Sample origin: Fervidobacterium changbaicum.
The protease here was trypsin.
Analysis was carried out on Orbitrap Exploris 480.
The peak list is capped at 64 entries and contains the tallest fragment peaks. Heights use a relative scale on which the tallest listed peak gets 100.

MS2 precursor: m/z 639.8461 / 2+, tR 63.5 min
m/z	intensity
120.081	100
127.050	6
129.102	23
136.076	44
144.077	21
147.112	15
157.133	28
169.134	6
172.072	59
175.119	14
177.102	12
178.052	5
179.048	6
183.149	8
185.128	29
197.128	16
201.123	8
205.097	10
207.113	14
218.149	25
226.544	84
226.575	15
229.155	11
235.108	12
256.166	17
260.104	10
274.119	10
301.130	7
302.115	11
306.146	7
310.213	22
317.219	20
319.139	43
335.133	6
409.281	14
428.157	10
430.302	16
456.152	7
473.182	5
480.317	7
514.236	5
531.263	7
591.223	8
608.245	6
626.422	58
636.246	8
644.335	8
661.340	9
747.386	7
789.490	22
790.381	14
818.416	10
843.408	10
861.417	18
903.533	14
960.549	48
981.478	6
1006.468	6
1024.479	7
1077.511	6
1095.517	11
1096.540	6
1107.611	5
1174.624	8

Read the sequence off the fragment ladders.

Converting the precursor at m/z 639.8461 (2+) to neutral mass gives 1277.678 Da.

Here is the y series, read from the C-terminus and starting from water plus a proton (19.018):
y1 147.112: +128.094 = K
y2 218.149: +71.037 = A
y3 317.219: +99.070 = V
y4 430.302: +113.083 = L/I
y6 626.422: +196.120 = a gap that could be P + V
y7 789.490: +163.068 = Y
y8 903.533: +114.043 = N
y9 960.549: +57.016 = G
y10 1107.611: +147.062 = F
Last y ion to MH+: 171.07 = a gap that could be G + N

b ladder, read from the N-terminal end, beginning with a proton (1.007):
b2 172.072: +171.065 = a gap that could be G + N
b3 319.139: +147.067 = F

So far the sequence reads [171.065]FGNY[196.120]LVAK, with masses in place of the unread parts. L is written for L/I.

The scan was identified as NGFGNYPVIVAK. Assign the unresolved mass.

NG weighs 171.064, for the gap of 171.065.
PV weighs 196.121, for the gap of 196.120.
The whole peptide comes to 1277.677 Da, against 1277.678 measured.

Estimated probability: 99%
Ion assignments:
m/z 120.081: immonium F
m/z 129.102: y1-18
m/z 136.076: immonium Y
m/z 144.077: a2
m/z 147.112: y1
m/z 169.134: int PV-28
m/z 172.072: b2
m/z 177.102: int GF-28
m/z 197.128: int PV
m/z 201.123: y2-17
m/z 205.097: int GF
m/z 218.149: y2
m/z 301.130: b3-18
m/z 302.115: b3-17
m/z 310.213: int PVI
m/z 317.219: y3
m/z 319.139: b3
m/z 335.133: int GNY
m/z 409.281: int PVIV
m/z 430.302: y4
m/z 473.182: b5-17
m/z 480.317: int PVIVA
m/z 626.422: y6
m/z 636.246: b6-17
m/z 789.490: y7
m/z 903.533: y8
m/z 960.549: y9
m/z 1107.611: y10